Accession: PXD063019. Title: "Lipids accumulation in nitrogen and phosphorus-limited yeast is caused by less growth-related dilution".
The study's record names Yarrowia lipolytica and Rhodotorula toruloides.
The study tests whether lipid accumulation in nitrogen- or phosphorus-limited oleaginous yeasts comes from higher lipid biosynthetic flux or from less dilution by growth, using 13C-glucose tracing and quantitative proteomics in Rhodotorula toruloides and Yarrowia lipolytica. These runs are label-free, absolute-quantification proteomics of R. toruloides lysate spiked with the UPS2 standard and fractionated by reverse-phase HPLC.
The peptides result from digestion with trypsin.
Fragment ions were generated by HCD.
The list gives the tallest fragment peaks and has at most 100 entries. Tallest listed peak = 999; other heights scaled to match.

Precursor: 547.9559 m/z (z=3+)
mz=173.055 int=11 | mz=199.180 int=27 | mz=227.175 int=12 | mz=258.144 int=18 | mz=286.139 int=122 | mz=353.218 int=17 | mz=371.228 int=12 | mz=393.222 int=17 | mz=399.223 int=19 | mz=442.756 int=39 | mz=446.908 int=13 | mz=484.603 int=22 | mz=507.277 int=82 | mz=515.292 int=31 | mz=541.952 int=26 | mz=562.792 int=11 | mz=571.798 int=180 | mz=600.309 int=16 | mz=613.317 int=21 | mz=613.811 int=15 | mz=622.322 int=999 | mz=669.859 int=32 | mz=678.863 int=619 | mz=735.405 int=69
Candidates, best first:
1. GDIITEEVNRPGVSR: 99%
Elemental formula: C68H116N22O25 | Precursor error: -1.4 ppm | Explained intensity: 97% | Bonds covered: 8 of 14 | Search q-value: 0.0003 | Residues whose order the peaks leave open: G1-D2, N9-R10, P11-R15
Identified fragments:
y11++ 622.322
y12++ 678.863
y10++ 571.798
b3 286.139
y9++ 507.277
y13++ 735.405
y8++ 442.756
y12-H2O++ 669.859
y5 515.292
int II-CO 199.180
precursor-H2O+++ 541.952
y11-H2O++ 613.317
b4 399.223
a3 258.144
y7++ 393.222
y11-NH3++ 613.811
a4 371.228
int II 227.175
y10-H2O++ 562.792
b2 173.055